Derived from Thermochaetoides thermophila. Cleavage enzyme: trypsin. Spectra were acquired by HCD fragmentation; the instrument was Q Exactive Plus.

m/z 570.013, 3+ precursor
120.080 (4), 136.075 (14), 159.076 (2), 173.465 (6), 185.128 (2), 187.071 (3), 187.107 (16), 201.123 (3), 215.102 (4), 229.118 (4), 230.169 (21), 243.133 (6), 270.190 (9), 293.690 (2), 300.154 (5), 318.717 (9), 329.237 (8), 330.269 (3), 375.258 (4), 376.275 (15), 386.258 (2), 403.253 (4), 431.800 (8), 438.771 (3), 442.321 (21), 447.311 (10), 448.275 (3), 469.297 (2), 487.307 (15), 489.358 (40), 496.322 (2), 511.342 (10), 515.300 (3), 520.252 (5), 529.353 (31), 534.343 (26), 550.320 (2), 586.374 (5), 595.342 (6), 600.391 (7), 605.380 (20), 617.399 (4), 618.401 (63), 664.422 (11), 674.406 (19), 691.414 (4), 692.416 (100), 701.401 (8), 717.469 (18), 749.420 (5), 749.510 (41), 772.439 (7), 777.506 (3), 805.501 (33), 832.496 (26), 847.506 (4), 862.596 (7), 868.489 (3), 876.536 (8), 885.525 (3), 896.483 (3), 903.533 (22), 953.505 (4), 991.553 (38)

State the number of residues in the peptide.
Residues: 11.

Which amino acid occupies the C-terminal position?
Leucine or isoleucine, L/I.

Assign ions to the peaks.
136.075 immonium Y, 159.076 internal AD-CO, 185.128 internal IA, 187.071 internal AD, 187.107 internal DV-CO, 201.123 internal LS, 215.102 internal DV, 229.118 internal VE, 230.169 tag ion, 300.154 internal IAD, 329.237 b1, 442.321 b2, 469.297 internal EK(tmt)-H2O, 487.307 internal EK(tmt), 489.358 y2, 511.342 b3-H2O, 529.353 b3, 586.374 internal VEK(tmt), 600.391 y3-H2O, 618.401 y3, 664.422 a4, 674.406 b4-H2O, 692.416 b4, 701.401 internal DVEK(tmt), 717.469 y4, 777.506 a5, 805.501 b5, 832.496 y5, 876.536 b6, 885.525 y6-H2O, 903.533 y6

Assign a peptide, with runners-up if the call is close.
{"(tmt)-VLSYIADVEK(tmt)L": 0.99}
Likely also present: (tmt)-VLPPLLELASAK(tmt) (3+), giving 376.275 y1, 447.311 y2, 534.343 y3, 605.380 y4, 749.510 b5, 847.506 y6, 862.596 b6